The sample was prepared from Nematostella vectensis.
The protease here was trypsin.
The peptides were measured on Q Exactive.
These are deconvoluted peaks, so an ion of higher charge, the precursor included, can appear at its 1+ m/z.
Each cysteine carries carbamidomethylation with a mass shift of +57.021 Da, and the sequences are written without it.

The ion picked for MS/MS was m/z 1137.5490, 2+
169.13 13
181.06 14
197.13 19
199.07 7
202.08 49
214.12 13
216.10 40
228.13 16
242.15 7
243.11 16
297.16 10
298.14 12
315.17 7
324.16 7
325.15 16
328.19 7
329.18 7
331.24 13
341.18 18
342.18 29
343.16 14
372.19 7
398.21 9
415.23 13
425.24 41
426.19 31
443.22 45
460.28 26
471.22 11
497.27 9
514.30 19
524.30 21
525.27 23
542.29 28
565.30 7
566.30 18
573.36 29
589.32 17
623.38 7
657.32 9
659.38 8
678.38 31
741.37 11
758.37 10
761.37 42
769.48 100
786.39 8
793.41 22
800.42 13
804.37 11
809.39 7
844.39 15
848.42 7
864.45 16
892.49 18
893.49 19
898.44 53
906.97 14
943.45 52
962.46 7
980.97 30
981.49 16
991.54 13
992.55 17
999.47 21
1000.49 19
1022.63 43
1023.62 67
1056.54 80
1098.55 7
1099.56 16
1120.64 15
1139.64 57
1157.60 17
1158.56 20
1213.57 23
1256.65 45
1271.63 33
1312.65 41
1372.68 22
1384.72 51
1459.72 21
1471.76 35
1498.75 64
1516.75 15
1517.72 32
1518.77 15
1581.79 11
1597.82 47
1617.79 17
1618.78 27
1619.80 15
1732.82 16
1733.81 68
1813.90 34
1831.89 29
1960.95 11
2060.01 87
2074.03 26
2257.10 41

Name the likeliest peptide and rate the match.
SNIGAVDTGFVDVTHGDEEALK
Conf.: secure
Other candidates: none in contention

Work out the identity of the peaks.
898.44	y8+
943.45	y18-NH3++
202.08	b2+
443.22	b5+
761.37	y7+
1312.65	y12+
426.19	b5-NH3+
1831.89	y17+
542.29	b6+
1618.78	y15+ iso1
460.28	y4+
1213.57	y11+
525.27	b6-NH3+
999.47	y9+
1459.72	y13+
1158.56	b12-H2O+
514.30	a6+
589.32	y5+
1617.79	y15+
1732.82	y16+
228.13	internal-GAV
1516.75	y14+
343.16	internal-GAVD
331.24	y3+
415.23	a5+
298.14	b3-NH3+
297.16	b3-H2O+
758.37	b8+
657.32	b7+
962.46	b10+
809.39	y15++
1098.55	y10+
315.17	b3+
242.15	internal-IGA
372.19	b4+

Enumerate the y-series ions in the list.
y3, y4, y5, y7, y8, y9, y10, y11, y12, y13, y14, y15, y16 and y17.

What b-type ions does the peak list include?
b2, b3, b4, b5, b6, b7, b8 and b10.

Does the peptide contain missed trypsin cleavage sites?
None were missed.

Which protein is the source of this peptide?
Cathepsin L (NEMVEDRAFT_v1g190019, A7SHX1), residues 216 to 237.